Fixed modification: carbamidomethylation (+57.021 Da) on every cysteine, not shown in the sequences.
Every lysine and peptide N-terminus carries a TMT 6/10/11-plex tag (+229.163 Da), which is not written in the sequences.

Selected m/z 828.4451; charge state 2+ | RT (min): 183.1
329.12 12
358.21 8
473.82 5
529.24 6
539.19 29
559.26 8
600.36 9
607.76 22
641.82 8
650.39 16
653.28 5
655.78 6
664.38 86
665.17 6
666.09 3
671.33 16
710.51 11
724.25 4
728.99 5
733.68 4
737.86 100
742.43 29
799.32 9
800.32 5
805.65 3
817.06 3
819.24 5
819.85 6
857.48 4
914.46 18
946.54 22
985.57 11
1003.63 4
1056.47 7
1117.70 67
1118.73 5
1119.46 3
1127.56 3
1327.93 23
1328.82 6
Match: WLAAAGFGNPIFY 0.99
Mods: only the fixed ones; Formula: C80[13C]4H115N16[15N]O18; Mass error: +2.8 ppm; Matched intensity: 50%; Cleavages seen: 9 of 12; Source protein: Uncharacterized protein (PAPYR_3698, A0ABQ8UQI1); Position in protein: 374-386; Taxon: Paratrimastix pyriformis; Order taken from the database: W1-L2, P10-I11, F12-Y13
Assigned peaks:
329.12 12 y2
358.21 8 n/a
473.82 5 n/a
529.24 6 b2
539.19 29 y4
559.26 8 n/a
600.36 9 b3
607.76 22 n/a
641.82 8 n/a
650.39 16 n/a
653.28 5 n/a
655.78 6 n/a
664.38 86 n/a
665.17 6 n/a
666.09 3 n/a
671.33 16 b4
710.51 11 y6
724.25 4 b5-H2O
728.99 5 n/a
733.68 4 n/a
737.86 100 n/a
742.43 29 b5
799.32 9 b6
800.32 5 b6 M+1
805.65 3 n/a
817.06 3 n/a
819.24 5 n/a
819.85 6 n/a
857.48 4 y7
914.46 18 y8
946.54 22 b7
985.57 11 y9 or b8-H2O
1003.63 4 b8
1056.47 7 y10
1117.70 67 b9
1118.73 5 b9 M+1
1119.46 3 n/a
1127.56 3 y11
1327.93 23 b11
1328.82 6 b11 M+1

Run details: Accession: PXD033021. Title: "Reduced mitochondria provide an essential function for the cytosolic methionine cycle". The biological material was derived from Paratrimastix pyriformis. Recorded for this sample: material: cells; tmt channels: differential centrifugation subcellular fractions (LOPIT). Protease used: trypsin. Acquisition details: instrument Orbitrap Fusion, fragmentation CID. The fragment scans are low resolution (about ±0.5 m/z).